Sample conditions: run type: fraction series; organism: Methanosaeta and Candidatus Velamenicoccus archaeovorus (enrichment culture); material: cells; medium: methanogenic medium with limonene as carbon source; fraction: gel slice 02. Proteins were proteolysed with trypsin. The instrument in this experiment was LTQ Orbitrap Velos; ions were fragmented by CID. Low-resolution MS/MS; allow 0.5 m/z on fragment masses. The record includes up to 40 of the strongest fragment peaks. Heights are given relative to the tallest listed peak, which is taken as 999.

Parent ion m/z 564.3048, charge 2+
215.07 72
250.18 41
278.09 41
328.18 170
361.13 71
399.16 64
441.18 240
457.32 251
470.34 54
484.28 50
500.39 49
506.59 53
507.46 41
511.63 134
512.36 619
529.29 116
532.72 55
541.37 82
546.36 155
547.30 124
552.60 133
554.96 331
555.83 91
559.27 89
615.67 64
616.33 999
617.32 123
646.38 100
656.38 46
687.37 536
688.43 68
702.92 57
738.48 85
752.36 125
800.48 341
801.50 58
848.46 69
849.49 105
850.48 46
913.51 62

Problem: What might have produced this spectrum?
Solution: DVILAGPTGER (prob. 99%)

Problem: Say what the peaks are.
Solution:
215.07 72 b2
250.18 41 none
278.09 41 none
328.18 170 b3
361.13 71 y3
399.16 64 none
441.18 240 b4
457.32 251 y9^2+
470.34 54 none
484.28 50 a5
500.39 49 none
506.59 53 none
507.46 41 none
511.63 134 none
512.36 619 b5
529.29 116 none
532.72 55 none
541.37 82 a6 or y5-H2O
546.36 155 none
547.30 124 none
552.60 133 none
554.96 331 p-H2O^2+
555.83 91 none
559.27 89 y5
615.67 64 none
616.33 999 y6
617.32 123 y6 isotope
646.38 100 none
656.38 46 none
687.37 536 y7
688.43 68 y7 isotope
702.92 57 none
738.48 85 none
752.36 125 none
800.48 341 y8
801.50 58 y8 isotope
848.46 69 none
849.49 105 none
850.48 46 none
913.51 62 y9

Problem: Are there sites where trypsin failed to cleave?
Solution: No, none.

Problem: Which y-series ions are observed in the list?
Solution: y3, y5, y6, y7, y8 and y9.

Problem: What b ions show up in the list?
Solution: b2, b3, b4 and b5.

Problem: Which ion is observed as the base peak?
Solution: mz=616.33; ion=y6; description=the last 6 residues (GPTGER), charge 1+